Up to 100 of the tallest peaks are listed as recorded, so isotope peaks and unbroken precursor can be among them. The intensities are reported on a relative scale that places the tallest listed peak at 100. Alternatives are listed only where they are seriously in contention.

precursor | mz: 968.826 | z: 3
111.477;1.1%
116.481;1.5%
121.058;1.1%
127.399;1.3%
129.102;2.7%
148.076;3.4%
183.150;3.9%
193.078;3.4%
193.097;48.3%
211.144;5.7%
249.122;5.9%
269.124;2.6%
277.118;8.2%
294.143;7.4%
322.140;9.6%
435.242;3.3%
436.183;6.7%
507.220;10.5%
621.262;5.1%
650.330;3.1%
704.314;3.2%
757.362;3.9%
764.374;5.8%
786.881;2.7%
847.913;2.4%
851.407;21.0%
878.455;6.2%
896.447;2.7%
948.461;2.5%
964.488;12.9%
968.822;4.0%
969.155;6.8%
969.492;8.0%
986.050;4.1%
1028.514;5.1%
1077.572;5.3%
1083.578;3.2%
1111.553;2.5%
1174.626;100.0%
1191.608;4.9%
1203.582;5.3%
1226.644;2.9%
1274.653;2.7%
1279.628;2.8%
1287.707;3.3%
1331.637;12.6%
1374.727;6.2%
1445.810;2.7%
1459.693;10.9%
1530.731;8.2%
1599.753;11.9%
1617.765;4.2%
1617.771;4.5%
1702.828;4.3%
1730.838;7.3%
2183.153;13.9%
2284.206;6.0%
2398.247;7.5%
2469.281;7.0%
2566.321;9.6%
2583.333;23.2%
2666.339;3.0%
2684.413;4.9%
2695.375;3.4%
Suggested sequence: [Carbamidomethyl]-YTNANTPDRLQQASLPLLSNTNC[Carbamidomethyl]KK
Probability correct: 70%
Interpreted peaks: 435.242 y3, 650.330 y5, 764.374 y6, 851.407 y7, 964.488 y8, 1077.572 y9, 1174.626 y10, 1287.707 y11, 1374.727 y12, 986.050 y17++, 2183.153 y19, 2284.206 y20, 2398.247 y21, 2469.281 y22, 2583.333 y23, 322.140 b2, 436.183 b3, 507.220 b4, 621.262 b5, 1203.582 b10, 1331.637 b11, 1459.693 b12, 1530.731 b13, 1617.765 b14, 1730.838 b15, 129.102 y1-H2O, 1083.578 y19-NH3++, 1226.644 y22-NH3++, 2566.321 y23-NH3, 757.362 b13-NH3++, 1599.753 b14-H2O, 193.097 a1, 294.143 a2, 968.822 p+++, 183.150 internal LP-CO, 211.144 internal LP, 969.155 p+++ iso1, 969.492 p+++ iso2

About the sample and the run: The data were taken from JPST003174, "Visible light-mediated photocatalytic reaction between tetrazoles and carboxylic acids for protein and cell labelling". The study develops a visible light-driven photocatalytic conversion of tetrazoles into nitrile imines that react with carboxylic acids in water, used to label carboxylic acid residues in proteins. Purified model proteins (bovine serum albumin, aldolase, chymotrypsinogen, glutathione S-transferase) and a control versus probe-treated sample were analysed by mass spectrometry to identify labelled sites. Sample conditions: material: chymotrypsinogen protein. Digestion: trypsin. Fragmentation technique: HCD.